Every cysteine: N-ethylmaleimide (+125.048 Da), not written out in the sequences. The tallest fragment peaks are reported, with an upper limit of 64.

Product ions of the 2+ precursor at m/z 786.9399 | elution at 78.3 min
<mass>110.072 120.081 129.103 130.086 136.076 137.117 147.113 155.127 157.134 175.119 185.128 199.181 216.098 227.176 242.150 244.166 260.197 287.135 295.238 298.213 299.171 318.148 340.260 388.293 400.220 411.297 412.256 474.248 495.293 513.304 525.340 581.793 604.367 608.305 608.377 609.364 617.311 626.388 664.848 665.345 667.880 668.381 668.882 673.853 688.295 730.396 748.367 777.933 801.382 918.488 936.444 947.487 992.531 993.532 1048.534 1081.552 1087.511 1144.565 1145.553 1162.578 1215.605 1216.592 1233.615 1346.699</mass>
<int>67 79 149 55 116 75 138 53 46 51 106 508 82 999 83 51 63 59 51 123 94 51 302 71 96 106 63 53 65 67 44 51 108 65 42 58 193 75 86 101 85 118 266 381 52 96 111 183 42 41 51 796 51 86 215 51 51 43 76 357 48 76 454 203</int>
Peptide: ILIANTPMDTDKIK
Match confidence: 99%
Modified residues: none; Theoretical neutral mass: 1571.8593 Da; Mass error: +3.8 ppm; Bond coverage: 10 of 13; Order not fixed by the main ion series: P7-D9, T10-D11
Labelled peaks: b(2) (227.176), y(8) (947.487), a(2) (199.181), y(11) (1233.615), y(12)²⁺ (673.853), y(10) (1162.578), b(3) (340.260), y(9) (1048.534), y(12) (1346.699), y(11)²⁺ (617.311), precursor-H2O²⁺ (777.933), y(1)-H2O (129.103), y(1) (147.113), int. LIA (298.213), y(5) (604.367), b(4) (411.297), int. IA (185.128), y(12)-NH3²⁺ (665.345), y(13)²⁺ (730.396), int. IANT (400.220), int. IAN (299.171), y(12)-H2O²⁺ (664.848), int. NT (216.098), y(11)-NH3 (1216.592), y(10)-NH3 (1145.553), b(6) (626.388), y(3) (388.293), y(11)-H2O²⁺ (608.305), y(2) (260.197), int. LIAN (412.256), int. ANT (287.135), b(6)-NH3 (609.364), y(1)-NH3 (130.086), y(8)²⁺ (474.248), int. PMDTDK (688.295), y(10)²⁺ (581.793), y(11)-H2O (1215.605), int. IA-CO (157.134), b(5) (525.340), y(10)-H2O (1144.565), b(6)-H2O (608.377)

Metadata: The material is from Drosophila melanogaster. The sample: strain: S2R+; material: cells; silac mix: Hakai knockdown (heavy) vs lacZ control knockdown (light), forward. The peptides come from proteins digested with trypsin. Mass spectrometer Q Exactive Plus, fragmentation HCD.